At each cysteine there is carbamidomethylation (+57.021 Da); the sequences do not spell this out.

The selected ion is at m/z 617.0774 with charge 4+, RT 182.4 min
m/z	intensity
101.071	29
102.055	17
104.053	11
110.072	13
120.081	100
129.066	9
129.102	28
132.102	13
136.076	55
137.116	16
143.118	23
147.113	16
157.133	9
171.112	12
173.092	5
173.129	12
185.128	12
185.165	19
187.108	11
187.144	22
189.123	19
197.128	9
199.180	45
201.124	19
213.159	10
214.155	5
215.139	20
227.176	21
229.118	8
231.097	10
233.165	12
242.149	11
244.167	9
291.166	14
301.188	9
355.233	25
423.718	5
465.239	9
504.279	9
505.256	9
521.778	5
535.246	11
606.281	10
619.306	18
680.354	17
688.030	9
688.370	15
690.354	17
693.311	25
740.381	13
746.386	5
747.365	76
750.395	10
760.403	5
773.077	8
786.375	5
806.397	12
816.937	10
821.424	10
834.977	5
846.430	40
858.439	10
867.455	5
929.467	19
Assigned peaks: [(147.113, "y1"), (291.166, "y3"), (504.279, "y5"), (619.306, "y6"), (747.365, "y8"), (846.430, "y9"), (423.718, "y9^2"), (746.386, "y14^2"), (227.176, "b2"), (355.233, "b3"), (680.354, "b11^2"), (129.102, "y1-H2O"), (187.108, "y4-NH3^2"), (199.180, "a2"), (129.066, "int GA"), (185.165, "int IV-CO"), (201.124, "int LD-CO"), (213.159, "int IV"), (214.155, "int IQ-CO"), (229.118, "int LD"), (242.149, "int IQ"), (101.071, "imm Q"), (120.081, "imm F"), (136.076, "imm Y")]
Potential peptides:
#1 IIQLLDDYPKCFIVGADNVGSK (confident)
Calculated monoisotopic mass: 2464.2672 Da
Precursor error: +5.4 ppm
Bond coverage: 10 of 21
Stretches of unproven order: L4-Y8, P9-C11, F12-I13, G15-A16, N18-V19, G20-S21

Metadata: The sample was obtained from Homo sapiens. Experimental condition: material: prostate tissue (FFPE radical prostatectomy); extract: whole cell protein extract, SAX fractionated; method: Super-SILAC spike-in reference, Q Exactive. The protein sample was treated with trypsin for digestion. How were the ions fragmented? By HCD.